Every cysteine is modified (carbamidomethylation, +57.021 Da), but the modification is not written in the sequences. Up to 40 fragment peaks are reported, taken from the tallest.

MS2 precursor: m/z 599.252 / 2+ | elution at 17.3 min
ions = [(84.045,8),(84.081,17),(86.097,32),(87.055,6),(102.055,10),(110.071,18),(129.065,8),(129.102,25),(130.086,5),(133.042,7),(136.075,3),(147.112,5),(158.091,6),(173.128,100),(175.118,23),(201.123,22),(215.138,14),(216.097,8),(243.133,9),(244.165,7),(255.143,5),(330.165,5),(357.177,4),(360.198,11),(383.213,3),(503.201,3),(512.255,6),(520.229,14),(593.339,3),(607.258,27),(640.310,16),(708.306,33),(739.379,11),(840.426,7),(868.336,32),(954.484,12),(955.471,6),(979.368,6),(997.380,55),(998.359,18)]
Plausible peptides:
#1 SIECTSCGQR: 0.99
PTMs: only the fixed ones; Elemental formula: C44H76N16O19S2; Bond coverage: 7 of 9; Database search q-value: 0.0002; Organism: Mytilus edulis; Measured neutral mass: 1196.489 Da; Residues whose order the peaks leave open: S1-I2, G8-Q9
Marked peaks:
175.118	y1
360.198	y3
520.229	y4
607.258	y5
708.306	y6
868.336	y7
997.380	y8
201.123	b2
330.165	b3
158.091	y1-NH3
503.201	y4-NH3
979.368	y8-H2O
173.128	a2
215.138	internal IE-CO
243.133	internal IE
84.045	immonium E-H2O
86.097	immonium L/I
102.055	immonium E
133.042	immonium C(cam)

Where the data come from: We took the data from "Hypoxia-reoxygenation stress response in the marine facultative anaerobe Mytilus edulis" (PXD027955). The sample was sourced from Mytilus edulis. Sample conditions: material: digestive gland mitochondria; extract: phosphoprotein enrichment; treatment: hypoxia-reoxygenation (10 min anoxia, 15 min reoxygenation). The protease used was trypsin. Analysis was carried out on Q Exactive.